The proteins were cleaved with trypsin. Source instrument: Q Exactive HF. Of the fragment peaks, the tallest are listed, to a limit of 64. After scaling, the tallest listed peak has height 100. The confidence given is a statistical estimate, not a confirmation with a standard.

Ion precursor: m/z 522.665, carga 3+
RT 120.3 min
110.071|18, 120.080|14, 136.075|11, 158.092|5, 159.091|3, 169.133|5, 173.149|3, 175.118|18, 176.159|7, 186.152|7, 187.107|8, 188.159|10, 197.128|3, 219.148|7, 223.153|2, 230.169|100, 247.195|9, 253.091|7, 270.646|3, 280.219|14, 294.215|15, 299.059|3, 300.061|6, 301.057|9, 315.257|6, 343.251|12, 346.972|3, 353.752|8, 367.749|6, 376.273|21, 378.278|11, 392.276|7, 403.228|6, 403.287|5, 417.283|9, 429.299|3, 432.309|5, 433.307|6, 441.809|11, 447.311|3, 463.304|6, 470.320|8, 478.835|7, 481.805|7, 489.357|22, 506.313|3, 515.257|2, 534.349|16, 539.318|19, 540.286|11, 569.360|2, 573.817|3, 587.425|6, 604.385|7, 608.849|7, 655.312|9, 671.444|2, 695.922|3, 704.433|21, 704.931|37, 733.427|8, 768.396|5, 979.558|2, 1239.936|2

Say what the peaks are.
* 376.27 = y1
* 489.36 = y2
* 604.39 = y3
* 733.43 = y4
* 979.56 = y6
* 587.43 = b1
* 294.22 = b1^2
* 367.75 = b2^2
* 417.28 = b3^2
* 481.81 = b4^2
* 539.32 = b5^2
* 120.08 = imm. F
* 230.17 = whole tag

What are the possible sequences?
(tmt)-K(tmt)FVEDLK(tmt) [0.98]

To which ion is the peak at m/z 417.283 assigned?
Ion b3^2 is the peak at m/z 417.283: the first 3 residues (KFV), charge 2+.

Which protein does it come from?
IQ motif and SEC7 domain-containing protein 3 (Iqsec3, Q3TES0, Mus musculus), residues 973 to 979 (not unique: other genes encoding it, 3).